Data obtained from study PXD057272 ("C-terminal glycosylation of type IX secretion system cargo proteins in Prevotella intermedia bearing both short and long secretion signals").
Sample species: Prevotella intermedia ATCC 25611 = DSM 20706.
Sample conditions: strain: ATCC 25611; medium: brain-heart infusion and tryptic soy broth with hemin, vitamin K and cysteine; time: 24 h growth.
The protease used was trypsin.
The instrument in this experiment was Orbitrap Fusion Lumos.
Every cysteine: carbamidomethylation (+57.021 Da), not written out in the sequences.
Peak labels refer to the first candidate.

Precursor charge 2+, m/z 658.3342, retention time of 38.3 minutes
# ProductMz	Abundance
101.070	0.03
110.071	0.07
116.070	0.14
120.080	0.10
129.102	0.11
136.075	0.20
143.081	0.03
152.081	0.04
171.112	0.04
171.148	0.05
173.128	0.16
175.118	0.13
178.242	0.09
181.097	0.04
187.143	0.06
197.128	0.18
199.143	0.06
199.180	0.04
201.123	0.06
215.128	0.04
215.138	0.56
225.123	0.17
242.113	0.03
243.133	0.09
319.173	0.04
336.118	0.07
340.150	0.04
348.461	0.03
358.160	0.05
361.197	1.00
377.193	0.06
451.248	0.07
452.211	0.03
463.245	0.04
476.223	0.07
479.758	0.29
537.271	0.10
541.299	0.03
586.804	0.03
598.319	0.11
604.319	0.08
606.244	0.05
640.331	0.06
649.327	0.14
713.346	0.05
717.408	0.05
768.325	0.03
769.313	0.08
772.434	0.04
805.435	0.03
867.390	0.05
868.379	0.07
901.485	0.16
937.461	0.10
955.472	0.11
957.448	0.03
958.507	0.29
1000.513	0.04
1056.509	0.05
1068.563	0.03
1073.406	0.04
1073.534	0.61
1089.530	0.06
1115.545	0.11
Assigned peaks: 175.12 -> y1; 361.20 -> y2; 476.22 -> y3; 604.32 -> y4; 717.41 -> y5; 901.49 -> y7; 451.25 -> y7 2+; 958.51 -> y8; 479.76 -> y8 2+; 1073.53 -> y9; 537.27 -> y9 2+; 586.80 -> y10 2+; 243.13 -> b2; 358.16 -> b3; 955.47 -> b9; 1056.51 -> y9-NH3; 225.12 -> b2-H2O; 340.15 -> b3-H2O; 937.46 -> b9-H2O; 116.07 -> a1; 215.14 -> a2; 649.33 -> p-H2O 2+; 173.13 -> internal SL-CO; 201.12 -> internal SL; 242.11 -> internal GPS; 541.30 -> internal PSLKD
Suggested sequence: (+42.01)-TVDGPSLKDWR, likely, 65%
Precursor neutral mass: 1314.654 Da